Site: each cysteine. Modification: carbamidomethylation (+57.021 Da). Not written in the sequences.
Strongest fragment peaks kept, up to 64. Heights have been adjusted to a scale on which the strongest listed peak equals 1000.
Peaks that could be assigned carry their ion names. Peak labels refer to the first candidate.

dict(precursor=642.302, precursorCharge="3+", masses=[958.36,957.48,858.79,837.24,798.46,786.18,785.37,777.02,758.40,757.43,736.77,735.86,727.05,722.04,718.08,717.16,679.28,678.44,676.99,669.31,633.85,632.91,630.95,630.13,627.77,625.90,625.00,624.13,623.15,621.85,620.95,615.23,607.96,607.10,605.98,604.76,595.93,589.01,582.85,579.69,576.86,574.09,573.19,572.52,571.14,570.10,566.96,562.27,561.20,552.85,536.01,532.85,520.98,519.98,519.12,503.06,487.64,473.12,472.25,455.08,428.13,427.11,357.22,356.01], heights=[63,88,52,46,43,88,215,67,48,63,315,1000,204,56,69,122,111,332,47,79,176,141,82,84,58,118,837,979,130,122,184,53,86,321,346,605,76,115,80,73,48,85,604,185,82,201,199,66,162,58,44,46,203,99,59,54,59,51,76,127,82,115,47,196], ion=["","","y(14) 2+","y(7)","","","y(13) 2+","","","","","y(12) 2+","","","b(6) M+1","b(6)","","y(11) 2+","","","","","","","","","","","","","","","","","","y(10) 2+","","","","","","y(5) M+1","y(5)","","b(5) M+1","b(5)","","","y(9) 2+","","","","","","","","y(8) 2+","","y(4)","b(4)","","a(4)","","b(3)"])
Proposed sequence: (pyro)-QPM(ox)VDFSFHTYTPTVR
Estimated confidence: 99%
Other possibilities: none in contention
Modifications: cyclisation to pyroglutamate on the N-terminus and oxidation on M3 | Molecular formula: C88H125N21O26S | Theoretical neutral mass: 1923.8825 Da | Measured neutral mass: 1923.884 Da | Order not fixed by the main ion series: Q1-P2, T10-Y11, P13-R16

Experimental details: The sample originates from Ceratopteris richardii. Frozen fronds powdered, extracted in Tris/NaCl/NP40 buffer, fractionated by SEC (BioSep SEC-s4000), SP3 bead digestion with trypsin, C18 desalting, Orbitrap Fusion data-dependent CID, 75 min gradient. Experimental condition: run type: fraction series; material: frond extract; extract: native extract, size exclusion chromatography. Digestion enzyme: trypsin. MS used: Orbitrap Fusion. Fragment masses are of low resolution, good to about 0.5 m/z.